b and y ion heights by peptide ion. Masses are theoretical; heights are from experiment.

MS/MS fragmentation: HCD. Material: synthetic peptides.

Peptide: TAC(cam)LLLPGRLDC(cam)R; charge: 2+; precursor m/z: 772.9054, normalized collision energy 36
175.119,14 [y1]
333.123,19 [b3]
335.150,100 [y2]
437.222,6 [y7++]
446.207,13 [b4]
493.764,3 [y8++]
559.291,7 [b5]
686.863,6 [y11++]
873.436,9 [y7]
1210.661,51 [b11]

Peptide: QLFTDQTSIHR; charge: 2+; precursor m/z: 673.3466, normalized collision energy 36
175.119,76 [y1]
242.150,20 [b2]
312.178,34 [y2]
389.218,7 [b3]
479.241,8 [y8++]
512.294,13 [y4]
613.342,38 [y5]
741.400,59 [y6]
856.427,67 [y7]
957.475,76 [y8]
1104.543,100 [y9]

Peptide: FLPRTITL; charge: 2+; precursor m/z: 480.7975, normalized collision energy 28
132.102,10 [y1]
261.160,12 [b2]
350.721,11 [y6++]
603.382,2 [y5]
700.435,100 [y6]
728.445,7 [b6]
813.519,3 [y7]
829.493,6 [b7]

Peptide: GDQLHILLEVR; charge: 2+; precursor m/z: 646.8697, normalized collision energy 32
173.056,15 [b2]
175.119,32 [y1]
274.187,79 [y2]
301.114,65 [b3]
403.230,15 [y3]
414.198,9 [b4]
440.274,59 [y7++]
496.816,11 [y8++]
516.314,30 [y4]
551.257,48 [b5]
560.846,9 [y9++]
618.359,7 [y10++]
629.398,100 [y5]
664.341,27 [b6]
742.482,98 [y6]
777.425,12 [b7]
879.541,93 [y7]
890.509,8 [b8]
992.625,17 [y8]
1019.552,9 [b9]
1118.620,2 [b10]
1120.684,1 [y9]